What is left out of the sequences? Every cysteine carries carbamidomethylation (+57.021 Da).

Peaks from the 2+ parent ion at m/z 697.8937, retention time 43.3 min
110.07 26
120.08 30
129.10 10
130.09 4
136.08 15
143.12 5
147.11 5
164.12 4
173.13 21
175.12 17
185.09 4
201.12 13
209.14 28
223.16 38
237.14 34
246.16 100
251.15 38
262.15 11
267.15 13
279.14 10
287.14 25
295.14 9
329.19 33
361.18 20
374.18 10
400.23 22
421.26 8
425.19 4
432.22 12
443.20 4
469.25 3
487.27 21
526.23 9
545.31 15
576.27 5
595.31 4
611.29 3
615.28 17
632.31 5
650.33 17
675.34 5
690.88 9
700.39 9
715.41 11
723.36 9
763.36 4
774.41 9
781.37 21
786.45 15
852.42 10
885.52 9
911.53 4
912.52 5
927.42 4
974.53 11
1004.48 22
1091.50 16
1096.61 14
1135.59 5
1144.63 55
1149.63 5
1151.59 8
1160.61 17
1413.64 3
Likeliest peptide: HIGISIAGLTADAR, 99%
Modified residues: none; Theoretical neutral mass: 1393.7678 Da; Mass error: +3.6 ppm; Protein's organism: Homo sapiens; Order not fixed by the main ion series: H1-I2, G3-I4, S5-I6, A7-T10
Fragment annotation: imm. H = 110.07; y(1) = 175.12; a(2) = 223.16; y(2) = 246.16; b(2) = 251.15; y(3) = 361.18; b(4) = 421.26; y(4) = 432.22; y(8) = 774.41; y(10) = 974.53; y(12) = 1144.63; b(12) = 1149.63

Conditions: Source organism: Homo sapiens. Fragmentation by HCD.